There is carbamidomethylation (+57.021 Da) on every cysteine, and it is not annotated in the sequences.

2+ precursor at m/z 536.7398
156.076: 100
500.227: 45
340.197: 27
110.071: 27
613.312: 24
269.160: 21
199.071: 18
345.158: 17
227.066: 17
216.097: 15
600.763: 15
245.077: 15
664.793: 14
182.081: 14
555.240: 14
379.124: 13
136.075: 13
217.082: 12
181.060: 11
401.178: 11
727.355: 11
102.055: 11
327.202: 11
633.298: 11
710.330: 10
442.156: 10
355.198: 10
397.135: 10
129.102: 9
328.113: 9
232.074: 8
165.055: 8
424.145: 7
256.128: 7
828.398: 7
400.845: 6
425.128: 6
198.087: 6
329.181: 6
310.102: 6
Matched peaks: a(1)+ at 102.055, Imm-H at 110.071, y(1)+ at 156.076, TN-H2O internal at 198.087, TN internal at 216.097, a(2)+ at 217.082, b(2)-H2O+ at 227.066, CA internal at 232.074, b(2)+ at 245.077, y(2)+ at 269.160, b(3)-H2O+ at 328.113, TNL internal at 329.181, y(3)+ at 340.197, LCA internal at 345.158, b(4)-H2O+ at 442.156, y(4)+ at 500.227, b(5)-H2O+ at 555.240, y(5)+ at 613.312, y(6)-NH3+ at 710.330, y(6)+ at 727.355, y(7)+ at 828.398
Rank 1: EDTNLCAIH
Confidence: almost certain
Bonds covered: 7 of 8
Measured neutral mass: 1071.465 Da
Termini: one end was not made by the enzyme
Residues whose order the peaks leave open: E1-D2

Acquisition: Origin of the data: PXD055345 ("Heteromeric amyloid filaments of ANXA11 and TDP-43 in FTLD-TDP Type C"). Sample from Homo sapiens. Conditions of this sample: material: prefrontal cortex, sarkosyl-insoluble filament extract; clinical group: FTLD-TDP type C; extract: sarkosyl-insoluble, chymotrypsin digest; fraction: 1. Enzyme used for proteolysis: chymotrypsin. Acquisition: HCD on Q Exactive Plus.